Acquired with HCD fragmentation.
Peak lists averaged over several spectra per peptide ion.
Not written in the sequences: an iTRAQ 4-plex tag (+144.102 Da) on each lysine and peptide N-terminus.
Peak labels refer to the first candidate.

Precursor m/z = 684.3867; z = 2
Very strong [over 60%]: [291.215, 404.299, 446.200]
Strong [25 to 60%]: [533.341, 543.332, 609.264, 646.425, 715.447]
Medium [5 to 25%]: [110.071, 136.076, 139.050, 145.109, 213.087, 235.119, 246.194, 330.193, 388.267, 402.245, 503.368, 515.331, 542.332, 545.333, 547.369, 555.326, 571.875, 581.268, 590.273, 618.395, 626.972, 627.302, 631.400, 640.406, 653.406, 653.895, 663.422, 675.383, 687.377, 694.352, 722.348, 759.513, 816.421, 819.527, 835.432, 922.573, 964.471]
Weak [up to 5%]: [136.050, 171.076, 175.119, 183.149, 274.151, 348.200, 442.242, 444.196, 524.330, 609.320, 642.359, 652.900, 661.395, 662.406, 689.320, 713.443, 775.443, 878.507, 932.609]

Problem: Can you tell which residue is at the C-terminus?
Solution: K (lysine).

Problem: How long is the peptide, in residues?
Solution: Peptide length = 9 residues.

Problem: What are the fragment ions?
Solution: y1 +K 291.215, y2 +I 404.299, y3 +E 533.341, y4 +I 646.425, y5 +I 759.513, y6 +Y 922.573, b1 +E 274.151, b3 +GD 446.200, b4 +Y 609.264, b5 +I 722.348, b6 +I 835.432, b7 +E 964.471, y3-H2O 515.331, a4 581.268, a5 694.352, precursor-H2O++ 675.383, imm Y 136.076, cleaved tag 145.109

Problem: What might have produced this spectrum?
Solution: {"EGDYIIEIK": "confident"}

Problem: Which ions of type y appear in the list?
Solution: y1, y2, y3, y4, y5 and y6.

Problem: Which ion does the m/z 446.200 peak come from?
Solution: m/z 446.200: b3, the first 3 residues (EGD), charge 1+.

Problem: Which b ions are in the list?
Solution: b1, b3, b4, b5, b6 and b7.